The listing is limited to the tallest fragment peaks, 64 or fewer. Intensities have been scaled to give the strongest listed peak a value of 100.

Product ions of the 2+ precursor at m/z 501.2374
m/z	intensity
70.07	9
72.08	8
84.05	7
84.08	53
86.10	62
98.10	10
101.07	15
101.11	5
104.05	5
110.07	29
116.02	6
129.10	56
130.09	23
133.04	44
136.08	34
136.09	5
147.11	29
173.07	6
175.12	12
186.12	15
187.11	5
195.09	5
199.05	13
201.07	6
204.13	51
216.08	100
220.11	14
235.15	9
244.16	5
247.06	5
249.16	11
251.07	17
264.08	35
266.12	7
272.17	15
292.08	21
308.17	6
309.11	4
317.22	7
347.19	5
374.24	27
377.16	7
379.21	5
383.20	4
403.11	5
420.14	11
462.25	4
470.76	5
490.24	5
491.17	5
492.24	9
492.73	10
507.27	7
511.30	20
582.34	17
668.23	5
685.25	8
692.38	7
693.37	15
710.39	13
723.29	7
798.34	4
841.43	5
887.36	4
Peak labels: immonium L/I (86.10), y1-H2O (129.10), immonium K-NH3 (84.08), y2 (204.13), a1 (133.04), a2 (264.08), y1 (147.11), immonium H (110.07), y4 (374.24), y1-NH3 (130.09), b2 (292.08), y5 (511.30), y6 (582.34), y7-NH3 (693.37), immonium Q (101.07), y2-H2O (186.12), y7 (710.39), b3 (420.14), precursor-NH3++ (492.73), b6 (685.25), immonium Q-NH3 (84.05), y3 (317.22), internal AHG (266.12), internal HGI (308.17), y8 (841.43), immonium K (101.11), b6-NH3 (668.23), y7-NH3++ (347.19), immonium M (104.05), internal HG (195.09), internal AHGI (379.21), b4 (491.17), b3-NH3 (403.11), y2-NH3 (187.11), b7 (798.34)
Best candidate: C(+57.02)MQAHGIGK - near certain, 99%
PTMs: carbamidomethylation on C1
Elemental formula: C40H68N14O12S2
Calculated monoisotopic mass: 1000.4583 Da
Precursor mass error: +2.0 ppm
Share of listed intensity explained: 64%
Bonds covered: 8 of 8
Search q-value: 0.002
Order not shown by the fragments: none

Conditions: The sample: organism: Heteractis magnifica; material: tentacle tissue. For digestion, trypsin was used. Fragmentation by HCD; spectra measured on Q Exactive.